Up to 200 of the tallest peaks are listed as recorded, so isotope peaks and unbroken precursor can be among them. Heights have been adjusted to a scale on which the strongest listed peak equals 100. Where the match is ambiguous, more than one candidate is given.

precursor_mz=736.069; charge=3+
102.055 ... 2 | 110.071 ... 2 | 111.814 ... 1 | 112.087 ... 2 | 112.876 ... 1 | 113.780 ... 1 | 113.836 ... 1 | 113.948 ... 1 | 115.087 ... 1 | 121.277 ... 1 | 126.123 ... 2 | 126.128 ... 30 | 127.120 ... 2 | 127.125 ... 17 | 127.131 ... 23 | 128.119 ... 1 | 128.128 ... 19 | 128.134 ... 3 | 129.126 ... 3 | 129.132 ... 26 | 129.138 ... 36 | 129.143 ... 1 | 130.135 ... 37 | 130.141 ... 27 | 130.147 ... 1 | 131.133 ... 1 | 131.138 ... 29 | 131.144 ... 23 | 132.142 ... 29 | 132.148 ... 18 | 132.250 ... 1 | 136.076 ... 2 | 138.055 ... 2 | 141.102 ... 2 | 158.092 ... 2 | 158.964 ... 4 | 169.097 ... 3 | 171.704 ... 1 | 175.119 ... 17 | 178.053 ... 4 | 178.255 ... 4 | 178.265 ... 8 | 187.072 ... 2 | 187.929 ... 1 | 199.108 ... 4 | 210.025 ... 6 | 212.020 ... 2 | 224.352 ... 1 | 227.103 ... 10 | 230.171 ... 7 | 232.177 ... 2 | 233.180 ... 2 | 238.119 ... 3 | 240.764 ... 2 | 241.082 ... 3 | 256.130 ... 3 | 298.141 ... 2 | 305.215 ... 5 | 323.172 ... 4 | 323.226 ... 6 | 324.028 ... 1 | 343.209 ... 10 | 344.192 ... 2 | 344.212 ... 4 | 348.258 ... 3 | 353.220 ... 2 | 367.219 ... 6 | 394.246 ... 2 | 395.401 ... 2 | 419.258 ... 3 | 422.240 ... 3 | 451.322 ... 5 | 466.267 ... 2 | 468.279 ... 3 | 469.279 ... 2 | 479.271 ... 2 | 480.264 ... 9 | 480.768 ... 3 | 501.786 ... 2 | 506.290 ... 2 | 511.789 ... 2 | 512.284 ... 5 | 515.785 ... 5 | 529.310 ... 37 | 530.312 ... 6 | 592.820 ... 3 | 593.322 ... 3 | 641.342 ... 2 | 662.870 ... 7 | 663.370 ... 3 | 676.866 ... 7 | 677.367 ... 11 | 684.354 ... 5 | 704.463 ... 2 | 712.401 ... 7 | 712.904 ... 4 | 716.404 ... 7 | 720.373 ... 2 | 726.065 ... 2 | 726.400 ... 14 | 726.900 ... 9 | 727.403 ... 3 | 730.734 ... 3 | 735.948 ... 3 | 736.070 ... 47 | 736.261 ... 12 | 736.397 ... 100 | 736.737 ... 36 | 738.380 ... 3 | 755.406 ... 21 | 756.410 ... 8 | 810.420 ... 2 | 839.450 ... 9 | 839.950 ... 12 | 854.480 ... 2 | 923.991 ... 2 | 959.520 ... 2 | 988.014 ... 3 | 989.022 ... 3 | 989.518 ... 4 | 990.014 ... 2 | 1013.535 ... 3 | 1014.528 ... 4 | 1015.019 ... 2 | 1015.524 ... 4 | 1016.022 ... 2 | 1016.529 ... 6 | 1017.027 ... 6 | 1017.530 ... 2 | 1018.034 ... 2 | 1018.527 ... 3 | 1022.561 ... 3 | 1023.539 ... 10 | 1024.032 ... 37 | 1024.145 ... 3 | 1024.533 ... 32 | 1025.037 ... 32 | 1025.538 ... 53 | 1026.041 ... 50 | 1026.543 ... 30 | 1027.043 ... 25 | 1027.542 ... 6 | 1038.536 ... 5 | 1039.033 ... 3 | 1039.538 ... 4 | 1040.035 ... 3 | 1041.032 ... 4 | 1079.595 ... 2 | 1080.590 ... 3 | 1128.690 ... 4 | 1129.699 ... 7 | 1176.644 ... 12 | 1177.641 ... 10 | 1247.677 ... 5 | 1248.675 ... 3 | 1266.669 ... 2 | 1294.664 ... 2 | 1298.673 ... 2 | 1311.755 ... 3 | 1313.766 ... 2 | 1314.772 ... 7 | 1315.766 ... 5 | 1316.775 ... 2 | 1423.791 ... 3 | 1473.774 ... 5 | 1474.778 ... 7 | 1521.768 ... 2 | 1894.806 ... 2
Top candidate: (+304.21)-NSARPEAPGPAVPEPASVR, 0.99
Theoretical neutral mass: 2205.1827 Da | Matched intensity: 50% | Bond coverage: 12 of 18 | Order not fixed by the main ion series: A3-R4, P5-E6, P13-E14, P15-V18
Fragment ions: 175.119: y1 +R | 529.310: y5 | 755.406: y7 +PE | 854.480: y8 +V | 1022.561: y10 +PA | 511.789: y10++ | 1079.595: y11 +G | 1176.644: y12 +P | 1247.677: y13 +A | 1473.774: y15 +PE | 419.258: b1 +(+304.21)-N | 506.290: b2 +S | 367.219: b4++ +AR | 959.520: b6 +PE | 480.264: b6++ | 515.785: b7++ +A | 592.820: b9++ +PG | 641.342: b10++ +P | 676.866: b11++ +A | 726.400: b12++ +V | 839.450: b14++ +PE | 158.092: y1-NH3 | 343.209: y3-H2O | 344.192: y3-NH3 | 512.284: y5-NH3 | 738.380: y7-NH3 | 716.404: b4-NH3 | 1013.535: b7-NH3 | 736.070: parent+++ | 238.119: internal PAS-H2O | 256.130: internal PAS | 298.141: internal PEA | 323.172: internal APGP | 422.240: internal PGPAV | 102.055: Imm-E | 112.087: Imm-R-NH3 | 305.215: intact tag | 126.123: reporter ion | 126.128: reporter ion | 127.120: reporter ion | 127.125: reporter ion | 127.131: reporter ion | 128.128: reporter ion | 128.134: reporter ion | 129.126: reporter ion | 129.132: reporter ion | 129.138: reporter ion | 129.143: reporter ion | 130.135: reporter ion | 130.141: reporter ion | 130.147: reporter ion | 131.133: reporter ion | 131.138: reporter ion | 131.144: reporter ion | 132.142: reporter ion | 132.148: reporter ion | 344.212: y3-H2O isotope | 480.768: b6++ isotope | 530.312: y5 isotope | 593.322: b9++ isotope | 677.367: b11++ isotope | 726.900: b12++ isotope | 727.403: b12++ 2nd isotope | 756.410: y7 isotope | 839.950: b14++ isotope | 1080.590: y11 isotope | 1177.641: y12 isotope | 1248.675: y13 isotope | 1474.778: y15 isotope

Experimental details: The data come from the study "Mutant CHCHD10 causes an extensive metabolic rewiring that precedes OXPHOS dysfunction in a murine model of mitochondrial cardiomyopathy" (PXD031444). Sample organism: Mus musculus. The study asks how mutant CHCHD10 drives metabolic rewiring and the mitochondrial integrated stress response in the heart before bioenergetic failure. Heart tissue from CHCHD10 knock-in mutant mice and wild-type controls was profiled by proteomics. Peptides were produced with trypsin as the protease. The peptide ions were fragmented by HCD; the mass spectrometer was Orbitrap Fusion Lumos.